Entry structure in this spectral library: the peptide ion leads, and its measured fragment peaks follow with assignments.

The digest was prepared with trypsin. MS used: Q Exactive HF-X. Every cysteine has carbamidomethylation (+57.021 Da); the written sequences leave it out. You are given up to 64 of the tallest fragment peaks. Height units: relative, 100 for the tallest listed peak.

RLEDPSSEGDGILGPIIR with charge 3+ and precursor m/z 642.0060
101.071	6	?
102.055	16	immonium E
110.072	37	?
115.087	8	?
120.081	38	?
129.102	42	?
130.086	14	?
136.076	30	?
143.118	9	?
147.113	25	?
157.134	16	?
159.091	5	?
173.129	11	?
175.119	25	y1
183.149	8	?
185.092	5	internal PS
185.165	14	?
186.087	6	?
187.144	5	?
201.124	9	?
213.087	9	internal DP
217.082	6	internal SE
233.165	11	?
235.119	8	?
241.082	8	?
244.166	18	?
248.160	19	?
249.674	9	y4^2+
297.119	7	?
297.156	6	b5-H2O^2+
315.129	10	?
372.224	9	?
395.229	13	?
399.234	6	b3
426.162	14	?
498.340	21	y4
508.314	12	?
514.262	50	b4
555.361	86	y5
573.230	7	?
589.282	16	?
633.356	26	?
668.446	100	y6
680.338	7	b6-H2O
694.414	16	?
698.348	14	b6
767.371	7	b7-H2O
781.528	6	y7
785.380	11	b7
838.551	12	y8
841.481	13	?
857.962	7	?
871.426	6	?
914.421	10	b8
920.555	11	?
971.445	6	b9
1010.597	9	y10
1049.601	8	?
1086.472	11	b10
1141.588	7	?
1143.492	57	b11
1146.650	11	?
1228.582	7	a12
1256.578	10	b12
Chance of being right: 99%

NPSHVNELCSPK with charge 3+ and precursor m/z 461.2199
102.055	15	immonium E
110.071	24	immonium H
120.081	25	?
129.102	30	y1-H2O
130.086	13	y1-NH3
133.043	13	immonium C(cam)
136.076	5	?
141.102	10	?
147.113	25	y1
169.097	7	?
175.119	6	?
195.077	5	b2-NH3
199.180	70	?
225.098	12	?
226.155	13	y2-H2O
227.175	47	?
244.165	56	y2
265.082	17	?
298.212	7	?
304.139	5	internal PSH-H2O
308.129	12	?
313.684	55	?
322.151	8	internal PSH
331.197	25	y3
332.135	5	?
332.656	5	?
343.131	4	?
349.203	23	?
351.645	7	?
359.028	12	?
360.130	13	?
372.651	8	?
376.672	10	?
382.208	6	?
402.140	13	?
406.682	5	?
429.088	5	?
443.237	7	?
444.197	6	?
449.871	8	?
459.199	8	?
473.217	7	y4-H2O
491.228	77	y4
493.227	5	?
498.267	9	?
529.309	29	?
542.267	9	y9^2+
569.303	12	?
573.241	17	?
586.283	5	?
604.312	25	y5
626.361	67	?
634.310	7	y11^2+
664.305	5	internal PSHVNE
685.257	4	?
697.399	100	?
702.284	30	?
715.344	6	y6-H2O
733.355	14	y6
738.396	5	?
774.423	5	?
810.482	11	?
847.396	23	y7
946.465	14	y8
Chance of being right: 90%

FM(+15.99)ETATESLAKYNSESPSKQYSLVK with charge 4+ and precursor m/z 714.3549
101.071	5	immonium Q
102.055	15	immonium E
110.071	15	?
120.081	80	immonium F
129.102	72	y1-H2O
130.086	26	y1-NH3
133.061	11	?
136.076	41	immonium Y
145.097	6	internal TA-CO
147.113	38	y1
173.092	7	internal TA
173.128	6	internal SL-CO
175.119	10	?
185.092	8	internal SP
185.165	11	?
200.139	7	internal AK
201.123	5	internal SL
203.102	4	internal ET-CO
203.118	13	?
213.087	16	internal ET-H2O
214.086	100	?
231.098	8	internal ET
231.113	19	b2-CH4SO
244.165	20	?
246.181	10	y2
247.107	8	?
258.145	6	?
277.085	8	internal M(+15.99)E
278.085	5	?
284.123	6	?
295.111	23	b2
367.160	6	?
385.172	5	?
424.153	9	b3
446.298	5	y4
513.351	7	?
525.303	14	y9^2+
568.819	19	y10^2+
609.367	5	y5
677.022	5	y18^3+
677.361	6	y18^3+ isotope
698.350	5	parent-CH4SO^4+
698.602	10	parent-CH4SO^4+ isotope
698.853	6	parent-CH4SO^4+ 2nd isotope
706.334	5	?
737.421	9	y6
753.721	7	y20^3+
777.401	9	y21^3+
804.427	5	?
811.081	9	y22^3+
815.409	15	y14^2+
842.425	6	?
848.092	9	?
854.096	11	y23^3+
879.458	8	y15^2+
914.974	20	y16^2+
952.545	6	y8
972.019	6	?
1015.031	13	y18^2+
1049.601	16	y9
1079.559	8	y19^2+
1130.078	9	y20^2+
1136.641	9	y10
1165.599	6	y21^2+
Chance of being right: 99%

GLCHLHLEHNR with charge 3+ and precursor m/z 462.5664
101.071	6	?
102.056	6	immonium E
110.072	58	immonium H
112.087	5	immonium R-NH3
120.081	15	?
129.066	4	?
129.102	56	?
130.086	14	?
131.118	4	?
133.043	28	immonium C(cam)
136.076	9	?
143.118	100	a2
147.113	22	?
166.061	5	?
167.056	4	?
171.113	11	b2
173.128	4	?
175.119	34	y1
213.614	8	y3^2+
221.129	21	?
223.155	15	internal HL-CO
226.082	5	?
240.135	8	?
244.165	4	?
251.150	27	internal HL
253.075	5	?
258.145	8	?
270.102	6	internal CH-CO
276.156	5	?
281.070	9	?
288.203	5	?
289.162	6	y2
298.097	35	internal CH
329.192	6	?
334.678	9	y5^2+
341.018	5	?
345.679	9	?
359.028	40	?
359.676	8	b6^2+
400.190	8	?
403.206	18	y6^2+
405.865	12	y9^3+
411.181	18	internal LCH
423.224	4	?
426.220	32	y3
429.088	19	?
443.558	6	y10^3+
459.749	12	y7^2+
528.279	17	y8^2+
548.237	8	internal CHLH
555.263	33	y4
569.254	17	?
581.285	6	b5
599.290	7	y9-H2O^2+
599.781	13	y9-NH3^2+
608.294	54	y9^2+
624.339	5	?
624.841	6	?
626.299	6	?
667.312	4	?
668.349	33	y5
718.343	9	b6
805.407	45	y6
918.490	21	y7
Chance of being right: 99%

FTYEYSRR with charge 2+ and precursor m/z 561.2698
110.071	14	?
112.087	8	immonium R-NH3
120.081	43	immonium F
129.102	13	?
130.086	3	?
136.075	23	immonium Y
147.112	9	?
175.118	30	y1
176.106	16	?
221.103	8	?
221.128	26	a2
231.112	6	b2-H2O
237.123	5	?
239.113	3	?
249.097	44	?
249.121	13	b2
250.081	5	?
265.117	6	?
267.108	70	?
276.169	4	?
277.173	7	?
285.133	5	?
291.160	10	y4^2+
293.112	5	?
294.180	37	?
295.183	43	?
303.144	10	?
369.173	3	?
378.140	4	?
394.177	4	b3-H2O
396.148	3	?
396.166	5	?
397.169	23	?
401.224	4	y3-NH3
414.175	23	?
415.178	71	?
418.251	3	y3
431.239	6	?
432.241	24	?
433.189	5	?
437.212	17	y6^2+
487.736	19	y7^2+
525.263	6	?
526.247	11	?
539.256	8	?
543.273	100	?
543.755	3	?
552.265	19	parent-H2O^2+
564.286	12	y4-NH3
581.313	6	y4
634.349	4	?
693.329	15	y5-NH3
699.309	3	?
710.356	5	y5
717.320	3	?
733.418	3	?
813.387	4	?
831.397	3	?
856.392	23	y6-NH3
873.419	10	y6
947.422	6	b7
957.440	11	y7-NH3
965.433	11	?
974.467	4	y7
Chance of being right: 99%

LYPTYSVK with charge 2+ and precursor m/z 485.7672
101.071	8	?
102.055	7	?
110.072	26	?
110.076	3	?
115.087	3	?
120.081	12	?
127.050	16	?
127.087	11	?
129.102	35	y1-H2O
130.086	16	y1-NH3
131.082	3	?
136.076	100	immonium Y
145.061	5	?
147.113	24	y1
155.082	13	?
169.134	13	?
171.113	6	internal PT-CO
173.056	14	?
173.128	4	?
175.119	11	?
181.097	6	internal PT-H2O
197.129	4	?
199.108	10	internal PT
199.180	5	?
201.123	4	?
218.150	12	?
224.103	4	?
226.155	3	?
237.135	3	?
244.093	4	?
246.181	4	y2
249.160	66	a2
252.097	3	?
254.149	4	?
258.144	3	?
263.114	3	?
277.155	6	b2
281.124	8	?
285.135	3	?
290.146	4	?
316.163	5	?
333.214	10	y3
344.161	5	internal YPT-H2O
347.692	30	y6^2+
349.187	3	?
362.171	6	internal YPT
380.193	3	?
431.193	14	?
449.203	11	internal PTYS
451.739	4	?
494.260	8	?
496.276	14	y4
506.763	9	?
507.257	13	?
512.251	4	?
530.261	10	?
548.275	4	internal PTYSV
597.323	20	y5
607.307	4	?
631.318	8	?
676.368	4	y6-H2O
694.377	62	y6
857.441	4	y7
902.474	10	?
Chance of being right: 99%